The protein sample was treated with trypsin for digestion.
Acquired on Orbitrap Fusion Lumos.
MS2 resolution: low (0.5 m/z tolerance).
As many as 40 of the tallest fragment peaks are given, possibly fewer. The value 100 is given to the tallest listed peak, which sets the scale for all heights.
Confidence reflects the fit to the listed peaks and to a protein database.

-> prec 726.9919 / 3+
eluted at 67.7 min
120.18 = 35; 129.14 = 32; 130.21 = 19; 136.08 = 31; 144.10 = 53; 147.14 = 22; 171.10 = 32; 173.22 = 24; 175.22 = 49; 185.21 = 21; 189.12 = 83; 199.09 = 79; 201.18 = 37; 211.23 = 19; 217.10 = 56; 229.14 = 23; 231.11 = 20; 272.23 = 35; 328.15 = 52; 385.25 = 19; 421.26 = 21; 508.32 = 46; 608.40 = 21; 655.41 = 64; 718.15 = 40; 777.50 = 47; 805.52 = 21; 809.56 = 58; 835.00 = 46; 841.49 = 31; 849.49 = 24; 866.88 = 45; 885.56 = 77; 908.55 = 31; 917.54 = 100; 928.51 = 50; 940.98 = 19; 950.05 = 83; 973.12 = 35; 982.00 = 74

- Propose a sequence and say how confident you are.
  * DTETDSRLEGM[Oxidation]SDAFSVFR, almost certain, 99%

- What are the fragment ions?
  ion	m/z
imm. F	120.18
y1	175.22
a2	189.12
b2-H2O	199.09
y3²⁺	211.23
b2	217.10
b3-H2O or y5²⁺	328.15
y3	421.26
y4	508.32
y5	655.41
b7	805.52
y14²⁺	809.56
y7	841.49
y15²⁺	866.88
y16²⁺	917.54
y8	928.51
y17²⁺	982.00

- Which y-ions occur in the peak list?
  y1, y3, y4, y5, y7, y8, y14, y15, y16 and y17.

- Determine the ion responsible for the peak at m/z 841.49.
  Peak at m/z 841.49, assigned y7: the last 7 residues (DAFSVFR), charge 1+.

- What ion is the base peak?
  The peak at m/z 917.54 is assigned to y16²⁺, which represents the last 16 residues (TDSRLEGMSDAFSVFR), charge 2+.

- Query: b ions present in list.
  b2 and b7.